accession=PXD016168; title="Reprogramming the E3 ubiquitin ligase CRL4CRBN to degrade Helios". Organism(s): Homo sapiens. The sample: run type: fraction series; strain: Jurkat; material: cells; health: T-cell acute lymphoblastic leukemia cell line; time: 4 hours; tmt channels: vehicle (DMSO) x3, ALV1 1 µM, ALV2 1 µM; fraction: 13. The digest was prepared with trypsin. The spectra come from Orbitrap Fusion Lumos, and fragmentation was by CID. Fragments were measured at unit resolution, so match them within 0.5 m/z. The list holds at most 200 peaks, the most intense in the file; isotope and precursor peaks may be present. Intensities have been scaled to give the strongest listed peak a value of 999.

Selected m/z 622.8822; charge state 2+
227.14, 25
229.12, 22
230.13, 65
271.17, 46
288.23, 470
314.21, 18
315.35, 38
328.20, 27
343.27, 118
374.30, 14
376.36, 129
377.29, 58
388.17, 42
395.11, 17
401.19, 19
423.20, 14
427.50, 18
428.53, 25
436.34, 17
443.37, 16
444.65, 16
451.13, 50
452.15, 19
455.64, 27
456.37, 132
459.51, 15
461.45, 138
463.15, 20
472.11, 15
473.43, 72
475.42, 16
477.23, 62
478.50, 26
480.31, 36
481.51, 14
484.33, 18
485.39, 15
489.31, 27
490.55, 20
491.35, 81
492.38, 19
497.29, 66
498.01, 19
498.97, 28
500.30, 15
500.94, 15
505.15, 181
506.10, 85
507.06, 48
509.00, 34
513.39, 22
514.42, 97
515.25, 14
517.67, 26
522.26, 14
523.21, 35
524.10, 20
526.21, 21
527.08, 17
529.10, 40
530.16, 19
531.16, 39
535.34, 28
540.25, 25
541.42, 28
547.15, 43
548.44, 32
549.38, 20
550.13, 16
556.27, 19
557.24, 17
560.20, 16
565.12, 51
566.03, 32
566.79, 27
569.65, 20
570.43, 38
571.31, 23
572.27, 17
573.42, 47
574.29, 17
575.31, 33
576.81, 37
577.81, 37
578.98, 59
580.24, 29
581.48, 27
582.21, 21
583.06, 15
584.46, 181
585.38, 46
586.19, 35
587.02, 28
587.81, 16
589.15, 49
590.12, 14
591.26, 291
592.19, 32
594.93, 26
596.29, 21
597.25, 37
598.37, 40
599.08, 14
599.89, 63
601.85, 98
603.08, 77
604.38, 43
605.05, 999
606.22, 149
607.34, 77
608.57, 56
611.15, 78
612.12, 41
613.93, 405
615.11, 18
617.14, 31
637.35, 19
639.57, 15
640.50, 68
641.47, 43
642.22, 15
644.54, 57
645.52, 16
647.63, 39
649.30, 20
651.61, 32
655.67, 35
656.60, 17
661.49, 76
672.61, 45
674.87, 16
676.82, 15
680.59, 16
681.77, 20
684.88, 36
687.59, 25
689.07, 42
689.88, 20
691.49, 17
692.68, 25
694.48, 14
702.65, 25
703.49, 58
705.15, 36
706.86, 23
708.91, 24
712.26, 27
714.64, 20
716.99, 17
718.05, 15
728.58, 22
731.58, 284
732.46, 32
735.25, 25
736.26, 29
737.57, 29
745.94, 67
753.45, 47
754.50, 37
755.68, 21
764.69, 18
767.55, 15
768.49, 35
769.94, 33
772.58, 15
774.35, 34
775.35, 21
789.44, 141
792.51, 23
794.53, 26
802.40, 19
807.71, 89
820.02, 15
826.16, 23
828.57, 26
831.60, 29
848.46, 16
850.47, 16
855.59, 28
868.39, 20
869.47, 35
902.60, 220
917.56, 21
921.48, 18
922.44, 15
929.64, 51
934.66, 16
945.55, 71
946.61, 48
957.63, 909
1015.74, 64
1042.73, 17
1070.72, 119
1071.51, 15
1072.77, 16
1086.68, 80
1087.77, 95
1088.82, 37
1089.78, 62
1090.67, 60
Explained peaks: 288.23 (y2), 514.42 (y4), 661.49 (y5), 789.44 (y6), 902.60 (y7), 343.27 (b1), 456.37 (b2), 584.46 (b3), 731.58 (b4), 828.57 (b5), 957.63 (b6), 1070.72 (b7), 315.35 (a1), 613.93 (parent-H2O^2), 515.25 (y4 isotope), 585.38 (b3 isotope), 732.46 (b4 isotope)
Leading candidate: (+229.16)-LLQFPELR - very strong
Elemental formula: C56[13C]4H98N13[15N]O14
Calculated monoisotopic mass: 1243.7491 Da
Precursor error: +0.6 ppm
Bond coverage: 7 of 7
Organism: Homo sapiens
Measured neutral mass: 1243.750 Da
Residues the ladder does not order: none